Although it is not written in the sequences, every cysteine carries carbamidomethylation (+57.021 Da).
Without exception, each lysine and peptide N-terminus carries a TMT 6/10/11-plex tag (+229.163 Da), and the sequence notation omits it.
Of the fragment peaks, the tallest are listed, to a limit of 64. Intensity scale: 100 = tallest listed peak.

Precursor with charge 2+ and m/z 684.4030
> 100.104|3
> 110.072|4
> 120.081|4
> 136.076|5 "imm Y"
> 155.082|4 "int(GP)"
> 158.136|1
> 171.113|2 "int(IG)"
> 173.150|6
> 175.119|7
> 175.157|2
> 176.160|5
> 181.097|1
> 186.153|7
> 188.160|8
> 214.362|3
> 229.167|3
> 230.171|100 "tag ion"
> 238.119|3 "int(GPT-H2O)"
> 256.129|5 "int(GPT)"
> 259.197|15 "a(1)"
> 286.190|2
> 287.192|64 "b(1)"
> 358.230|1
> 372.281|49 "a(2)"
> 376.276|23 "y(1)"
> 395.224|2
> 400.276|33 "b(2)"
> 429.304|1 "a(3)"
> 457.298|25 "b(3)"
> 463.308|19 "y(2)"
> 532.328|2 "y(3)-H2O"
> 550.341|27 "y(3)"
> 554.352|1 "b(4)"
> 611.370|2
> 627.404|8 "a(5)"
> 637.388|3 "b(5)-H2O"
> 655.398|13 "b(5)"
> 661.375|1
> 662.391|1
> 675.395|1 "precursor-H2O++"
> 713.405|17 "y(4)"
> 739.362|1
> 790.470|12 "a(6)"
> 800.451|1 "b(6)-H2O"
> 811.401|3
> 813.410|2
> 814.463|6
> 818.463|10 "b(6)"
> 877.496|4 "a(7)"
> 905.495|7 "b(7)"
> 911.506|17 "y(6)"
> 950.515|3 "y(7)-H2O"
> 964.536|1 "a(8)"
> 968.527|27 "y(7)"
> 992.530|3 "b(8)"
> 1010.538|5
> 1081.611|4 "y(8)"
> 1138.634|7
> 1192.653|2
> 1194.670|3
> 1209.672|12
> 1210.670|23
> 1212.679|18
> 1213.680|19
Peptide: GIGPTYSSK
How sure: firm
Mods: only the fixed ones
Chemical formula: C56[13C]8H104N12[15N]2O18
Matched intensity: 75%
Bonds covered: 8 of 8
From protein: Adenylosuccinate synthetase isozyme 1 (Adss1, P28650)
Protein's organism: Mus musculus
Residues whose order the peaks leave open: none

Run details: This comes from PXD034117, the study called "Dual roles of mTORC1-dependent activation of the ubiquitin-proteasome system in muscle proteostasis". Sample source (organism): Mus musculus. The sample: material: skeletal muscle. The proteins were cleaved with trypsin. Acquisition was done on Q Exactive HF.